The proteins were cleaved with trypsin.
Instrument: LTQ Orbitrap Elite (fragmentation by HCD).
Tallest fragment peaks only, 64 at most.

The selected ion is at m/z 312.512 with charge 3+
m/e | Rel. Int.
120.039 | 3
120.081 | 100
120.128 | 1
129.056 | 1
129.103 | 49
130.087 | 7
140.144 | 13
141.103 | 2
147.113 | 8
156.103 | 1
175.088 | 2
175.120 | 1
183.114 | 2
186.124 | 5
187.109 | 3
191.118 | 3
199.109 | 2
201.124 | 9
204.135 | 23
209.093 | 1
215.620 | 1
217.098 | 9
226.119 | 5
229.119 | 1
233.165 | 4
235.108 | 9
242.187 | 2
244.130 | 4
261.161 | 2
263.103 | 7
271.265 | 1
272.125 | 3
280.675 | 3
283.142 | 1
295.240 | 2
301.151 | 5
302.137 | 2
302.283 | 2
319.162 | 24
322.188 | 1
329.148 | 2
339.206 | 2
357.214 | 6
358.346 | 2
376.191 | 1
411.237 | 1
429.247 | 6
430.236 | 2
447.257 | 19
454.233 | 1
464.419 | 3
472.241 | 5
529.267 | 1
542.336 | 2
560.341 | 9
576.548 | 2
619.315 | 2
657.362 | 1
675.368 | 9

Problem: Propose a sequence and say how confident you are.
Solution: IFDIKDGK 99%

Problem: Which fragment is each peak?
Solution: {"imm(F)": 120.08, "y1-H2O": 129.10, "y3": 319.16, "y2": 204.14, "y4": 447.26, "int(DI-CO)": 201.12, "int(FD-CO)": 235.11, "y6": 675.37, "y5": 560.34, "y1": 147.11, "int(FD)": 263.10, "y1-NH3": 130.09, "y4-H2O": 429.25, "int(DIK)": 357.21, "int(DIKD)": 472.24, "y3-H2O": 301.15, "y2-H2O": 186.12, "a2": 233.17, "int(KD)": 244.13, "y5²⁺": 280.68, "y2-NH3": 187.11, "int(IK)": 242.19, "y5-H2O": 542.34, "b2": 261.16, "y3-NH3": 302.14, "y6-H2O": 657.36, "b3": 376.19, "y4-NH3²⁺": 215.62, "int(DI)": 229.12}

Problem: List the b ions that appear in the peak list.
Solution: b2 and b3.

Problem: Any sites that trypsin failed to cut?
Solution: Cleavage did not occur after K5; the total is 1.

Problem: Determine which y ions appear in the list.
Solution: y1, y2, y3, y4, y5 and y6.

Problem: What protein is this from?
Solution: Actin nucleation-promoting factor WASL (WASL, O00401), residues 80 to 87.